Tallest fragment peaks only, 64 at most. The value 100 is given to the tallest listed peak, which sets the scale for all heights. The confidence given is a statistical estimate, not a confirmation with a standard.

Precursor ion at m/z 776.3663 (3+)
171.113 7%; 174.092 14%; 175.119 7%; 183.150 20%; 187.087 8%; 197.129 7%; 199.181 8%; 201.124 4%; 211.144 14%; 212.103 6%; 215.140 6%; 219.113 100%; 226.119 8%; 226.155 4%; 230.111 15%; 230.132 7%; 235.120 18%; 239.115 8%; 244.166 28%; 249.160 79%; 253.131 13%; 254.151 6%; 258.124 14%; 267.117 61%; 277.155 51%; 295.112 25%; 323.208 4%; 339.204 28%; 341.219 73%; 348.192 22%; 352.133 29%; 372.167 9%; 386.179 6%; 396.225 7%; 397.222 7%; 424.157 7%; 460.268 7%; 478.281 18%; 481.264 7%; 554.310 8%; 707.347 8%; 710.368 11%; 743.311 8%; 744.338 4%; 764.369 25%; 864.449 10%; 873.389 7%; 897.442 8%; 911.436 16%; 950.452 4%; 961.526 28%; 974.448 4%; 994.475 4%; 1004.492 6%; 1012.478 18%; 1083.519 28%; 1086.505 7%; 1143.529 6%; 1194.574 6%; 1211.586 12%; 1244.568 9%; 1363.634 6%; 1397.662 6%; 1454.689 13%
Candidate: YMGLTQFELTGHSVFDFTHP, fairly high, 90%
Modifications: none | Theoretical neutral mass: 2326.0729 Da | Precursor error: +1.8 ppm | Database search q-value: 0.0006 | Organism: Homo sapiens | Neutral mass: 2326.077 Da | Cleavage: one end was not made by the enzyme
Interpreted peaks: 235.120 = y2-H2O | 253.131 = y2 | 267.117 = a2 | 295.112 = b2 | 352.133 = b3 | 1083.519 = b9 | 1086.505 = y9 | 1143.529 = y10 | 1244.568 = y11

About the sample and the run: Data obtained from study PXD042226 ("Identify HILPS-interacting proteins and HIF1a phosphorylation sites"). Sample species: Homo sapiens. Experimental condition: material: in vitro kinase reaction (recombinant GST-HIF1a); treatment: kinase: PLK1 T210D (active). Digestion of the proteins employed trypsin. Instrument used: Q Exactive. Fragmentation used: HCD.